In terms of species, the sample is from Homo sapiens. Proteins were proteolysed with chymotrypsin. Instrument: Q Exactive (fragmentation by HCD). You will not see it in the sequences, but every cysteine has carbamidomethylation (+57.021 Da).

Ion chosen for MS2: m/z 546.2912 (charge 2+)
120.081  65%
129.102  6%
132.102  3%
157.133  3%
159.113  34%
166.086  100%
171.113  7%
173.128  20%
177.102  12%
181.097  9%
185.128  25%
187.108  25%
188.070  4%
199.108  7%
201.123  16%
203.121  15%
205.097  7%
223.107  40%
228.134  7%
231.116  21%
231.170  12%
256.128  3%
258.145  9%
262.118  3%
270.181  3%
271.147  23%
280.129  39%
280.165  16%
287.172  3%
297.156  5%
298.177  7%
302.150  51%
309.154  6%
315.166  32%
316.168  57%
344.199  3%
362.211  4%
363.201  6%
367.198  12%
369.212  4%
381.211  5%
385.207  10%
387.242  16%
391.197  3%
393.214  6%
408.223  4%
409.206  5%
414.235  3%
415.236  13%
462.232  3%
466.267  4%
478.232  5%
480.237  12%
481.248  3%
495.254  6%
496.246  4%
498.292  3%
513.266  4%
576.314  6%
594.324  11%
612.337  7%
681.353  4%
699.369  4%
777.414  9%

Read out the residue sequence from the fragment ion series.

Precursor m/z 546.2912, charge 2+, neutral mass 1090.568 Da.

y series, C-terminal residue first, counted from water plus a proton (19.018):
y1 166.086: +147.068 = F
y2 223.107: +57.021 = G
y3 280.129: +57.022 = G
y4 393.214: +113.085 = L/I
y 777.414: +384.200 = an unread stretch
Gap between the last y ion and the whole peptide (MH+): 314.16 = maybe K + W; order not shown

b series, N-terminal end first, starting from the mass of a proton (1.007):
b2 187.108: +186.101 = maybe S + V; order not shown
b3 315.166: +128.058 = Q
b5 513.266: +198.100 = maybe P + T; order not shown
b6 612.337: +99.071 = V
b7 699.369: +87.032 = S

Combined: {186.101}Q{198.100}VSLGGF. These steps give only the mass of each gap. Each L may be isoleucine.

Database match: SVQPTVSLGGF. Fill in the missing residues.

186.101 = SV (calculated 186.100)
198.100 = PT (calculated 198.100)
The whole peptide comes to 1090.566 Da, against 1090.568 measured.

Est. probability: 99%
Peak labels: y1 at 166.086; y2 at 223.107; y3 at 280.129; y4 at 393.214; y8 at 777.414; b2 at 187.108; b3 at 315.166; b5 at 513.266; b6 at 612.337; b7 at 699.369; y2-H2O at 205.097; y3-H2O at 262.118; y5-H2O at 462.232; b3-H2O at 297.156; b5-H2O at 495.254; b6-H2O at 594.324; b7-H2O at 681.353; a2 at 159.113; a3 at 287.172; int(LG) at 171.113; int(TV-CO) at 173.128; int(PT-H2O) at 181.097; int(PT) at 199.108; int(TV) at 201.123; int(VQ) at 228.134; int(SLG) at 258.145; int(PTV-H2O) at 280.165; int(PTV) at 298.177; int(PTVS) at 385.207; int(PTVSL) at 498.292; F immonium at 120.081